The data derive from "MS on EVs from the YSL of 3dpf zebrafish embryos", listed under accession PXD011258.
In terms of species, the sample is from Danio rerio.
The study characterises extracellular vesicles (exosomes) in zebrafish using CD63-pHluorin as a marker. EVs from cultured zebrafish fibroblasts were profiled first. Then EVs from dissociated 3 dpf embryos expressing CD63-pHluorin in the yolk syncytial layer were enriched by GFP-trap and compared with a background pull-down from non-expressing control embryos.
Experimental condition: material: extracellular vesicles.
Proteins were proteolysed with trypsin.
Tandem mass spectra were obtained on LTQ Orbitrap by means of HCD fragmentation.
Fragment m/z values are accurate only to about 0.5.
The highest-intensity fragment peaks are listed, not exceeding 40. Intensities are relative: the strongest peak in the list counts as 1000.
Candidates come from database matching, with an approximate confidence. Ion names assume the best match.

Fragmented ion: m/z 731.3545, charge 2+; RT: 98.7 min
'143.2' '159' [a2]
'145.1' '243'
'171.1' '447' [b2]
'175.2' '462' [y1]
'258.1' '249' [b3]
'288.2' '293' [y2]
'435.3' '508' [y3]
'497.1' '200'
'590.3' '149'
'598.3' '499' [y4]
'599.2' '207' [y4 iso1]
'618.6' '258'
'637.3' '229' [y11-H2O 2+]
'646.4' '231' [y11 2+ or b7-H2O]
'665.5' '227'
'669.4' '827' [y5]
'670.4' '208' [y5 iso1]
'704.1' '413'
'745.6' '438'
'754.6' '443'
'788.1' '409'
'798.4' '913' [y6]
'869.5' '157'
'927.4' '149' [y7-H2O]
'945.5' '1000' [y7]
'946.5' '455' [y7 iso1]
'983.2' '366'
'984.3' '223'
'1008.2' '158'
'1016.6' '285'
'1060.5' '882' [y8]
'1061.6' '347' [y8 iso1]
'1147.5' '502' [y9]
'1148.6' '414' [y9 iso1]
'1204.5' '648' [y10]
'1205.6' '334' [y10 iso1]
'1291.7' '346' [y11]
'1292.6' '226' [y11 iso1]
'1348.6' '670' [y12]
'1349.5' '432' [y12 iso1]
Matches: {"LGSGSDFEAYFIR": 0.99}
Mods: none
Intensity explained: 75%
Source protein: Glutamate carboxypeptidase 2 (naalad2, Q7ZUD9)
Residues: 501-513
Precursor neutral mass: 1460.694 Da
Order not shown by the fragments: none